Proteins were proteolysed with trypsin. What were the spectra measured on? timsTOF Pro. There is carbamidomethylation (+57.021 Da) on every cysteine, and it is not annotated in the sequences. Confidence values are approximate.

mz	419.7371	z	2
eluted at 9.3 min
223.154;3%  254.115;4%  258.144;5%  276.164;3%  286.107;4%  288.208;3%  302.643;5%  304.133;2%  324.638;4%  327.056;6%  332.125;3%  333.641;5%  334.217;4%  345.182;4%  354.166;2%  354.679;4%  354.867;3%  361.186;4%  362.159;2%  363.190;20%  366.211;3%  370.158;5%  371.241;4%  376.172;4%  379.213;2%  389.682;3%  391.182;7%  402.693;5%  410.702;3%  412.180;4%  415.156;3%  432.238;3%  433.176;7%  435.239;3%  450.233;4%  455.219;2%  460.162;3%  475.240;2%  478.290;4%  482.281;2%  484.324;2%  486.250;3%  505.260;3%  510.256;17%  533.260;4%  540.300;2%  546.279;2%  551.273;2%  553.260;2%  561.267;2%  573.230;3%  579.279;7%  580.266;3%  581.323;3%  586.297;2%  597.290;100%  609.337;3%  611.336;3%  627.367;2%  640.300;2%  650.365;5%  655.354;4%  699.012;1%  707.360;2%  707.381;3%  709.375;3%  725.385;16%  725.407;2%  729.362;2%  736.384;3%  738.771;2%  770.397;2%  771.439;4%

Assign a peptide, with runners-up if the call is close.
LKSFSEK [0.98]

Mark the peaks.
597.290,y5
363.190,y3
510.256,y4
725.385,y6
579.279,y5-H2O
258.144,y2-H2O
354.679,y6-NH3 2+
345.182,y3-H2O
450.233,KSFS internal
580.266,y5-NH3
707.381,y6-H2O

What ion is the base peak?
The annotation at m/z 597.290 is y5, which stands for the last 5 residues (SFSEK), charge 1+.

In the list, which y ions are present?
y3, y4, y5 and y6.

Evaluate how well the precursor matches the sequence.
Error in ppm: 0.0 (calculated m/z 419.7371).